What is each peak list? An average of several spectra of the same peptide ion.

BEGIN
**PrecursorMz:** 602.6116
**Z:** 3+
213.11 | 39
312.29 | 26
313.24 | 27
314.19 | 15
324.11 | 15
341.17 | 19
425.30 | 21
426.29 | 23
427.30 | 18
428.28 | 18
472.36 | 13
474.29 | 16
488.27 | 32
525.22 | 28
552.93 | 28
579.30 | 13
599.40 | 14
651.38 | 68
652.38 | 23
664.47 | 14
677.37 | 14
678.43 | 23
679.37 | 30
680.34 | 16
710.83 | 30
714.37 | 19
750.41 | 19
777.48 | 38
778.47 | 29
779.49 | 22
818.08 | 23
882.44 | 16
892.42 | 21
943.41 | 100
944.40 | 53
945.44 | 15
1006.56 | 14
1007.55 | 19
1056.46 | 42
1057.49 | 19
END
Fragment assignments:
y2: 213.11
y3: 341.17
y4: 488.27
y5: 651.38
y6: 750.41
b5: 599.40
b6: 714.37
b9: 943.41
b9++: 472.36
b10: 1056.46
y3-NH3 or b3-H2O: 324.11
y5 M+1: 652.38
b9 M+1: 944.40
b10 M+1: 1057.49
What it could be:
1. ARNEQDGGDLVYFQGH - 99%
Modifications: none | Chemical formula: C77H112N24O27 | Matched intensity: 46% | Protein match: Pyruvate dehydrogenase E1 component (aceE, P0AFG8) | Order not shown by the fragments: A1-Q5, G7-D9, G15-H16

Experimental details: The sample originates from Escherichia coli. Tandem mass spectra were obtained by HCD. Fragment m/z values are accurate only to about 0.5.